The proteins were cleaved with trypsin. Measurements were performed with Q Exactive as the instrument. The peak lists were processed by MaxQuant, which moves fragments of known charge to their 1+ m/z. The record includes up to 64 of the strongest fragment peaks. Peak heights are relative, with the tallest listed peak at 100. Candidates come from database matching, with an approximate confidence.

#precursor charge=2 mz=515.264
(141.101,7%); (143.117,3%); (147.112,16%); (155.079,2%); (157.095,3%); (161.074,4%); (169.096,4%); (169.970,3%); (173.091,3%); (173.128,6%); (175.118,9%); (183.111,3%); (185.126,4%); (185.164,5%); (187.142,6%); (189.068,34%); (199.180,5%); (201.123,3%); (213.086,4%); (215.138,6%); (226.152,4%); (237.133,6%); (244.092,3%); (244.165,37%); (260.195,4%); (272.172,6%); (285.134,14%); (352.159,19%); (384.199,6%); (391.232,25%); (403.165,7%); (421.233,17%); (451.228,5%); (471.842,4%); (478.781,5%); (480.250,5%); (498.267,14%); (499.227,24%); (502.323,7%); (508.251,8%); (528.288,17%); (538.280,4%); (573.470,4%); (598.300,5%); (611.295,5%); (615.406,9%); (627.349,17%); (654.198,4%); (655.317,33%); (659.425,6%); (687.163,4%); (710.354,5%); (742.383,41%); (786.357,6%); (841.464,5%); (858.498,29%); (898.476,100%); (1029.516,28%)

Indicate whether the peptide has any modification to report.
None.

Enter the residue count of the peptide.
The peptide has 9 residues.

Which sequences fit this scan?
MGVDVHFPK
Probability correct: 99%

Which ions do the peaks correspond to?
898.476 → y8
742.383 → y6
244.165 → y2
189.068 → b2
1029.516 → parent
391.232 → y3
499.227 → int. DVHF
352.159 → int. DVH
421.233 → y7²⁺
528.288 → y4
147.112 → y1
285.134 → int. HF
403.165 → b4
237.133 → int. VH
384.199 → int. VHF
786.357 → b7
451.228 → int. VDVH
841.464 → y7
226.152 → y2-H2O
161.074 → a2
157.095 → int. GV

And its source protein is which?
Neuroblast differentiation-associated protein AHNAK (AHNAK, Q09666), residues 5678 to 5686.

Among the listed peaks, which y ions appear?
y1, y2, y3, y4, y6, y7 and y8.

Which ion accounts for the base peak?
The ion y8 accounts for m/z 898.476: the last 8 residues (GVDVHFPK), charge 1+.